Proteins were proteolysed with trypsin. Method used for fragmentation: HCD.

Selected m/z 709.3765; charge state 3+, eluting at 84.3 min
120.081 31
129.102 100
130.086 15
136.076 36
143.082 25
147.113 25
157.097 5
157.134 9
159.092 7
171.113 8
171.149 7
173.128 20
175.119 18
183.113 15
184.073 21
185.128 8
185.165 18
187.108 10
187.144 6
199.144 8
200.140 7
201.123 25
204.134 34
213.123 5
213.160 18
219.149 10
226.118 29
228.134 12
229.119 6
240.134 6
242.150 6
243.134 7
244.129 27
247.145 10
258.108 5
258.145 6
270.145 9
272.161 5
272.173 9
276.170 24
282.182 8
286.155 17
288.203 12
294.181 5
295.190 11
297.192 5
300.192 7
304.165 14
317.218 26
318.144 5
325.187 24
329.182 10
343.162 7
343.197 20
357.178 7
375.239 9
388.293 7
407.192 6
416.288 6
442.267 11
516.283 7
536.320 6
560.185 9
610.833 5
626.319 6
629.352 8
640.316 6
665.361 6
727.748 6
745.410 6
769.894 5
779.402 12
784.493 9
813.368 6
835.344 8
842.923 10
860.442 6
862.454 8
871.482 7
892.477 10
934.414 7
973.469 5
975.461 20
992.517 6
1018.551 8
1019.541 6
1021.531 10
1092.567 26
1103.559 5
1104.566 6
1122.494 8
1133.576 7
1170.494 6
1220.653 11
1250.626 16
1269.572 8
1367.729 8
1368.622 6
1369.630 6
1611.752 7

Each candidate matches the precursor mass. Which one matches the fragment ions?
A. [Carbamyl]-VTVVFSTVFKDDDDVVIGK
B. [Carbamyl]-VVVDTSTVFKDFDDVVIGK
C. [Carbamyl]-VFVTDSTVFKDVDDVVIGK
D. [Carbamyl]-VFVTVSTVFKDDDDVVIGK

Chosen: A ([Carbamyl]-VTVVFSTVFKDDDDVVIGK).

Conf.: 99%
Peak assignments: 129.102 is y1-H2O, 204.134 is y2, 120.081 is imm(F), 226.118 is b2-H2O, 244.129 is b2, 317.218 is y3, 147.113 is y1, 143.082 is b1, 325.187 is b3-H2O, 343.197 is b3, 975.461 is y9, 1250.626 is y11, 130.086 is y1-NH3, 442.267 is b4, 842.923 is y15++, 187.108 is y2-NH3, 375.239 is VFK internal, 300.192 is y3-NH3, 1611.752 is b14, 992.517 is y18++, 1104.566 is y10 M+1, 416.288 is y4, 745.410 is y7, 860.442 is y8, 1103.559 is y10